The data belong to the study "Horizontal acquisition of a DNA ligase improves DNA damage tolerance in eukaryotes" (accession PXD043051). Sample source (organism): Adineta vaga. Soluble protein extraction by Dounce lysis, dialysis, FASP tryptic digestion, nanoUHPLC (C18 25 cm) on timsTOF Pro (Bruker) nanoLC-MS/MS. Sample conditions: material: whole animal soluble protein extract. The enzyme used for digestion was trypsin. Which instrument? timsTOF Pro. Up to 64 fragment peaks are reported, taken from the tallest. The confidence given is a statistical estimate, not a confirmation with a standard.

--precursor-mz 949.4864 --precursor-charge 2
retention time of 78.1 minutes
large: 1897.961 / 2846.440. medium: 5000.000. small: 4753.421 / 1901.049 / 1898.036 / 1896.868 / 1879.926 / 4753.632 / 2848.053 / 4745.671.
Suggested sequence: RADC(+57.02)ILAAYYAAEAALR
Confidence in the match: 0.60
Not ruled out: anything else [0.40]
Observed mass: 1896.958 Da
Ion assignments: parent 1897.96